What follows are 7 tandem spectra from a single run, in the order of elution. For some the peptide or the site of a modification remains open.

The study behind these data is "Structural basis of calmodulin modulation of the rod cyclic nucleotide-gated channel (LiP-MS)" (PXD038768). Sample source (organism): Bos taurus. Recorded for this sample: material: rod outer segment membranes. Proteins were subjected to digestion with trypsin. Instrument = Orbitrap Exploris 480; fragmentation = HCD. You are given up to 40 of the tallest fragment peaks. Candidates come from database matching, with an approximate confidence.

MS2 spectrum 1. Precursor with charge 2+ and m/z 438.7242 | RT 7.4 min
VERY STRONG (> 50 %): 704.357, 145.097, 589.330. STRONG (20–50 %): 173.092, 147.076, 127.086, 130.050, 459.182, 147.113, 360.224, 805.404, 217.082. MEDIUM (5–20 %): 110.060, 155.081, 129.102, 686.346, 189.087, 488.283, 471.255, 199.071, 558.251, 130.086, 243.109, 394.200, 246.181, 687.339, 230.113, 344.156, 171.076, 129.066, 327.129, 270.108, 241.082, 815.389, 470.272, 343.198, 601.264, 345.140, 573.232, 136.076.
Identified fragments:
147.113 y1 +K
246.181 y2 +V
360.224 y3 +N
488.283 y4 +Q
589.330 y5 +T
704.357 y6 +D
805.404 y7 +T
173.092 b2 +AT
129.102 y1-H2O
130.086 y1-NH3
343.198 y3-NH3
470.272 y4-H2O
471.255 y4-NH3
686.346 y6-H2O
394.200 y7-H2O^2
155.081 b2-H2O
270.108 b3-H2O
145.097 a2
189.087 TD-CO internal
199.071 TD-H2O internal
217.082 TD internal
230.113 TQ internal
243.109 QN internal
327.129 DTQ-H2O internal
344.156 TQN internal
345.140 DTQ internal
459.182 DTQN internal
Rank 1: ATDTQNVK
Confidence: very strong, 99%

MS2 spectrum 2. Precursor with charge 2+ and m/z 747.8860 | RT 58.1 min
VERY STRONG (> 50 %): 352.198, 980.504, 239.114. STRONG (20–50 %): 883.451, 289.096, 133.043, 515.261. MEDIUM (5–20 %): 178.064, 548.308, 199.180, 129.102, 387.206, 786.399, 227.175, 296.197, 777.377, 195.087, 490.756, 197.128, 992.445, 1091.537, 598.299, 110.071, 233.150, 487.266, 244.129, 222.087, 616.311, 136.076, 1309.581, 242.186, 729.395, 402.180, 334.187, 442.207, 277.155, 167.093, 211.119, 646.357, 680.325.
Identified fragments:
786.399 y7
883.451 y8 +P
980.504 y9 +P
490.756 y9^2
227.175 b2 +IL
387.206 b3 +C[+57.0215]
515.261 b4 +Q
129.102 y1-H2O
1091.537 y10-NH3
199.180 a2
487.266 a4
402.180 LC[+57.0215]Q internal
680.325 PPEIQN[+0.9840] internal
133.043 C(cam) immonium
Rank 1: ILC[+57.0215]QPPPEIQN[+0.9840]GK
Confidence: moderate, 75%
Lower-ranked matches: none of these - very weak, 25%

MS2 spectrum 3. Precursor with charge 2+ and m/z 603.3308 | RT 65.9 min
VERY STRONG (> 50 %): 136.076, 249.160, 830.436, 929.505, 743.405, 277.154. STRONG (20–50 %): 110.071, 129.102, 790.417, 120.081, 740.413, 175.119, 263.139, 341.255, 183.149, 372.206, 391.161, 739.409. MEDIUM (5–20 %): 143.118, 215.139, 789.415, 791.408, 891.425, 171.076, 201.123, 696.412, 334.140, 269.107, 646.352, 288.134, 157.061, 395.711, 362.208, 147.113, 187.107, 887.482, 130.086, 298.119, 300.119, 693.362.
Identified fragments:
175.119 y1 +R
646.352 y5
743.405 y6 +P
372.206 y6^2
830.436 y7 +S
929.505 y8 +V
277.154 b2 +YL
249.160 a2
187.107 VS internal
136.076 Y immonium
Rank 1: YLVSPTEIQR
Confidence: very strong, 99%

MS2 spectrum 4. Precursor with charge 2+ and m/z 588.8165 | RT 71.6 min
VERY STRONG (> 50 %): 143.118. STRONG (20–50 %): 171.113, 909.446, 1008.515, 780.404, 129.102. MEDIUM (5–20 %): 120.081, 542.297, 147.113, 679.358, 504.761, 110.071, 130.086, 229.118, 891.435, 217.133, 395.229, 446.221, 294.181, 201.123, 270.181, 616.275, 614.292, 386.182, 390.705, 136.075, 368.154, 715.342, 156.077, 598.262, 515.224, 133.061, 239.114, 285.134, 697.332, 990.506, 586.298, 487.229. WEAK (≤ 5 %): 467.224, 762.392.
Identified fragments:
147.113 y1 +K
129.102 y1-H2O
130.086 y1-NH3
217.133 a2
120.081 F immonium
Rank 1: PFETLLSQNK
Confidence: weak, 50%
Lower-ranked matches: none of these - weak, 50%

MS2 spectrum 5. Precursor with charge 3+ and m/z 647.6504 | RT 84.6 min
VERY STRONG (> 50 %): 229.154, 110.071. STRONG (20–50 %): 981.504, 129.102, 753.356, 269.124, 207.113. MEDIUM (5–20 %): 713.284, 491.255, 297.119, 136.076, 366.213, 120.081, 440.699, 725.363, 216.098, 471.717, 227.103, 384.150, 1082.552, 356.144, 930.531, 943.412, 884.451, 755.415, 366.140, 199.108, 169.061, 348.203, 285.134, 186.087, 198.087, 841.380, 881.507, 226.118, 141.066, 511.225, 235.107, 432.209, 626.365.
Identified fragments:
229.154 y2 +PL
366.213 y3 +H
626.365 y5 +LF
755.415 y6 +E
884.451 y7 +E
981.504 y8 +P
491.255 y8^2
1082.552 y9 +T
186.087 b2 +QG
348.203 y3-H2O
169.061 b2-NH3
297.119 b4-NH3
384.150 b5-NH3
511.225 b6-H2O
713.284 b8-H2O
841.380 b9-H2O
943.412 b10-NH3
471.717 b10-H2O^2
198.087 SQ-H2O internal
199.108 TP internal
216.098 SQ internal
227.103 PE internal
285.134 FH internal
356.144 PEE internal
432.209 SDKT internal
753.356 PEELFH internal
110.071 H immonium
120.081 F immonium
Rank 1: QGGASQSDKTPEELFHPL
Confidence: strong, 90%

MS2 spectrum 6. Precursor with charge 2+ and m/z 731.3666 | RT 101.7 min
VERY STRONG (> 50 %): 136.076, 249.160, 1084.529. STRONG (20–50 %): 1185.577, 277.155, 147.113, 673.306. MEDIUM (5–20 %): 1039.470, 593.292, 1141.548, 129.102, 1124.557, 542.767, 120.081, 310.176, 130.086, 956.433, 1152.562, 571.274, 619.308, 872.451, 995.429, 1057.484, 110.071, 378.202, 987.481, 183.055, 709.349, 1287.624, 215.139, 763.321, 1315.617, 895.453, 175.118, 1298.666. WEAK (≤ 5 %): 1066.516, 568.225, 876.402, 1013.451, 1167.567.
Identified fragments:
147.113 y1 +K
310.176 y2 +Y
872.451 y7
987.481 y8 +D
1084.529 y9 +P
542.767 y9^2
1185.577 y10 +T
593.292 y10^2
1298.666 y11 +I
277.155 b2 +YI
378.202 b3 +T
1039.470 b9
1152.562 b10 +L
1315.617 b11 +Y
129.102 y1-H2O
130.086 y1-NH3
1066.516 y9-H2O
1167.567 y10-H2O
249.160 a2
1124.557 a10
1287.624 a11
215.139 IT internal
136.076 Y immonium
Rank 1: YITPDELANLYK and a sodium ion in place of a proton (+21.982 Da), position not fixed by the fragments
Confidence: strong, 90%

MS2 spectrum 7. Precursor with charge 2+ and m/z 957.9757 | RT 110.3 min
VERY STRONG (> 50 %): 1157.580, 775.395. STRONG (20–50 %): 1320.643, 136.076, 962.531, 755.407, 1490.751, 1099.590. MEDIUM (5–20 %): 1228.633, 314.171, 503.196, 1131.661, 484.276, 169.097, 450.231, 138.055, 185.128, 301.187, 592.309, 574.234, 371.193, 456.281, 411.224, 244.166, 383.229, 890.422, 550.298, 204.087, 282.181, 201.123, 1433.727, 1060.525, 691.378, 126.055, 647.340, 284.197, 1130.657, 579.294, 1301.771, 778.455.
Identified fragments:
244.166 y2 +PK
301.187 y3 +G
592.309 y6 +SGF
691.378 y7 +V
962.531 y10 +GTI
1099.590 y11 +H
550.298 y11^2
1228.633 y12 +E
755.407 y15^2 +PAI
503.196 b4
574.234 b5 +A
282.181 PAI internal
314.171 AIE internal
411.224 PAIE internal
136.076 Y immonium
Rank 1: C[+39.9949]VYPAIEHGTIVSGFGPK
Confidence: moderate, 70%
Lower-ranked matches: none of these - very weak, 30%